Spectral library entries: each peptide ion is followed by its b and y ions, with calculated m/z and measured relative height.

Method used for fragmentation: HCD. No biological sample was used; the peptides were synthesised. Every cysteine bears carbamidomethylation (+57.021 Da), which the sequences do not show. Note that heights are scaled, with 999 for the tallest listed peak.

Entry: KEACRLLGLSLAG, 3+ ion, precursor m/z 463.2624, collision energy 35
147.076 : 675 "y2";
258.145 : 63 "b2";
260.160 : 12 "y3";
323.160 : 14 "b5^2";
329.182 : 14 "b3";
379.703 : 25 "b6^2";
436.245 : 102 "b7^2";
464.755 : 165 "b8^2";
521.297 : 327 "b9^2";
564.813 : 999 "b10^2";
565.821 : 166 "y11^2";
621.355 : 188 "b11^2";
645.314 : 14 "b5";
656.874 : 12 "b12^2";
758.398 : 22 "b6";
871.482 : 64 "b7";
928.503 : 24 "b8";
1041.587 : 24 "b9";
1128.619 : 69 "b10";
1130.635 : 7 "y11"

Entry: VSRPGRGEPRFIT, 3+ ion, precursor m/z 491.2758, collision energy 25
120.066 : 167 "y1";
187.108 : 33 "b2";
327.196 : 156 "b6^2";
343.209 : 113 "b3";
420.228 : 999 "b8^2";
546.805 : 55 "b10^2";
565.309 : 293 "y10^2";
633.372 : 408 "y5";
819.436 : 77 "y7"

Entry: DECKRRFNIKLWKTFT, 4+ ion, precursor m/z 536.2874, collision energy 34
120.066 : 999 "y1";
245.077 : 32 "b2";
267.105 : 9 "b4^2";
267.134 : 61 "y2";
369.510 : 8 "b8^3";
423.206 : 25 "b6^2";
449.903 : 116 "b10^3";
485.282 : 21 "y11^3";
487.598 : 162 "b11^3";
496.277 : 92 "y4";
549.624 : 16 "b12^3";
553.762 : 153 "b8^2";
592.323 : 139 "b13^3";
610.304 : 83 "b9^2";
626.005 : 125 "b14^3";
674.351 : 276 "b10^2";
675.028 : 101 "b15^3";
676.372 : 31 "y15^3";
682.356 : 87 "y5";
730.893 : 34 "b11^2";
795.440 : 32 "y6";
823.933 : 31 "b12^2";
887.980 : 35 "b13^2"

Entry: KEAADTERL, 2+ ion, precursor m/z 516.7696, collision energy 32
132.102 : 4 "y1";
258.145 : 60 "b2";
288.203 : 67 "y2";
329.182 : 41 "b3";
400.219 : 26 "b4";
417.246 : 19 "y3";
451.222 : 37 "b8^2";
515.246 : 45 "b5";
518.293 : 269 "y4";
616.294 : 16 "b6";
633.320 : 170 "y5";
704.357 : 242 "y6";
745.336 : 14 "b7";
775.394 : 999 "y7";
904.437 : 800 "y8"

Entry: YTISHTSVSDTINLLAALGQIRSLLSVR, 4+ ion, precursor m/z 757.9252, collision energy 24
175.119 : 24 "y1";
265.118 : 27 "b2";
536.335 : 42 "y9^2";
537.342 : 18 "y15^3";
546.254 : 24 "b10^2";
564.846 : 300 "y10^2";
575.356 : 38 "y16^3";
596.778 : 160 "b11^2";
613.051 : 17 "y17^3";
621.388 : 172 "y11^2";
653.320 : 93 "b12^2";
656.907 : 414 "y12^2";
692.425 : 999 "y13^2";
703.341 : 26 "b6";
710.341 : 259 "b13^2";
714.086 : 19 "y20^3";
748.967 : 770 "y14^2";
766.883 : 295 "b14^2";
805.509 : 202 "y15^2";
823.425 : 82 "b15^2";
858.944 : 57 "b16^2";
862.531 : 572 "y16^2";
889.441 : 40 "b8";
894.462 : 47 "b17^2";
919.073 : 43 "y17^2";
1192.548 : 44 "b11"

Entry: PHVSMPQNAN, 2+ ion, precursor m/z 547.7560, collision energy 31
133.061 : 667 "y1";
204.098 : 365 "y2";
235.119 : 846 "b2";
318.141 : 135 "y3";
325.160 : 95 "b6^2";
334.187 : 310 "b3";
389.189 : 264 "b7^2";
421.219 : 254 "b4";
446.211 : 527 "b8^2";
481.729 : 491 "b9^2";
543.252 : 541 "y5";
552.260 : 999 "b5";
649.313 : 107 "b6";
674.293 : 27 "y6";
777.371 : 569 "b7";
891.414 : 255 "b8";
962.451 : 195 "b9"

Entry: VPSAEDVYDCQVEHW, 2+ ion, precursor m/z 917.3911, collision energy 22
197.128 : 111 "b2";
284.160 : 72 "b3";
342.156 : 189 "y2";
355.198 : 79 "b4";
471.199 : 101 "y3";
484.240 : 142 "b5";
570.267 : 68 "y4";
599.267 : 223 "b6";
698.326 : 251 "y5";
698.336 : 251 "b7";
740.296 : 14 "y11^2";
815.346 : 345 "b14^2";
819.330 : 39 "y13^2";
858.356 : 158 "y6";
861.399 : 80 "b8";
867.857 : 999 "y14^2";
973.383 : 190 "y7";
976.426 : 137 "b9";
1136.447 : 397 "y8";
1136.456 : 397 "b10";
1235.515 : 103 "y9";
1264.515 : 43 "b11";
1350.542 : 160 "y10";
1363.583 : 48 "b12";
1479.584 : 66 "y11";
1492.626 : 68 "b13";
1550.622 : 46 "y12";
1637.654 : 95 "y13"

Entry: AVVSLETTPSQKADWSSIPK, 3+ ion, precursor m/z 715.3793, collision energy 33
147.113 : 81 "y1";
171.113 : 599 "b2";
244.166 : 999 "y2";
270.181 : 129 "b3";
357.213 : 59 "b4";
444.282 : 29 "y4";
470.297 : 9 "b5";
516.280 : 13 "y9^2";
531.314 : 35 "y5";
580.309 : 7 "y10^2";
599.340 : 9 "b6";
623.825 : 19 "y11^2";
672.351 : 282 "y12^2";
714.372 : 23 "b14^2";
717.393 : 59 "y6";
722.875 : 83 "y13^2";
773.399 : 117 "y14^2";
832.420 : 38 "y7";
837.920 : 132 "y15^2";
894.462 : 81 "y16^2";
903.457 : 59 "y8";
937.978 : 190 "y17^2";
987.513 : 90 "y18^2";
1031.552 : 39 "y9";
1159.611 : 21 "y10";
1246.643 : 24 "y11";
1343.695 : 170 "y12";
1444.743 : 22 "y13";
1545.791 : 21 "y14"

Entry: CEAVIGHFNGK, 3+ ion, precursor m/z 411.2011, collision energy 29
147.113 : 320 "y1";
204.134 : 200 "y2";
233.126 : 355 "y4^2";
290.081 : 351 "b2";
301.656 : 419 "y5^2";
318.177 : 221 "y3";
330.167 : 418 "y6^2";
361.118 : 438 "b3";
384.179 : 13 "b7^2";
386.709 : 739 "y7^2";
436.243 : 192 "y8^2";
460.186 : 135 "b4";
465.246 : 549 "y4";
471.761 : 203 "y9^2";
573.270 : 12 "b5";
602.305 : 259 "y5";
630.292 : 17 "b6";
659.326 : 999 "y6";
772.410 : 590 "y7";
871.478 : 90 "y8"

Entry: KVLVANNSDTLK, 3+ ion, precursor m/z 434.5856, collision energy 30
147.113 : 521 "y1";
228.171 : 75 "b2";
260.197 : 221 "y2";
339.177 : 45 "y6^2";
341.255 : 555 "b3";
361.245 : 322 "y3";
440.323 : 999 "b4";
476.271 : 422 "y4";
511.360 : 388 "b5";
563.304 : 496 "y5";
625.403 : 198 "b6";
677.346 : 442 "y6";
791.389 : 144 "y7";
862.427 : 44 "y8"

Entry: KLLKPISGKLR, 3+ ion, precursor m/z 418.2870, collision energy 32
175.119 : 79 "y1";
208.653 : 10 "y3^2";
237.163 : 18 "y4^2";
242.186 : 136 "b2";
280.679 : 60 "y5^2";
288.203 : 52 "y2";
290.713 : 16 "b5^2";
337.221 : 8 "y6^2";
347.255 : 7 "b6^2";
355.270 : 51 "b3";
385.748 : 251 "y7^2";
416.298 : 32 "y3";
449.795 : 195 "y8^2";
473.319 : 199 "y4";
483.365 : 35 "b4";
506.337 : 42 "y9^2";
560.352 : 766 "y5";
562.879 : 129 "y10^2";
580.418 : 14 "b5";
673.436 : 151 "y6";
770.488 : 999 "y7";
898.583 : 64 "y8";
1011.667 : 7 "y9"

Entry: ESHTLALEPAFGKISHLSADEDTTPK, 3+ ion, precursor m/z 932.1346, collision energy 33
147.113 : 214 "y1";
244.166 : 999 "y2";
354.141 : 322 "b3";
455.188 : 388 "b4";
639.310 : 284 "b6";
752.394 : 165 "b7";
881.436 : 164 "b8";
957.484 : 593 "y18^2";
963.427 : 450 "y9";
1076.511 : 263 "y10";
1114.066 : 172 "y21^2";
1213.570 : 205 "y11";
1300.602 : 324 "y12";
1413.686 : 167 "y13"

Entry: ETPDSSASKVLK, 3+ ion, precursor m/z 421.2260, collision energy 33
147.113 : 999 "y1";
231.098 : 62 "b2";
260.197 : 275 "y2";
359.265 : 102 "y3";
366.734 : 96 "y7^2";
410.250 : 81 "y8^2";
467.764 : 203 "y9^2";
516.290 : 188 "y10^2";
574.392 : 143 "y5";
645.429 : 70 "y6";
732.461 : 184 "y7";
819.493 : 203 "y8";
934.520 : 243 "y9"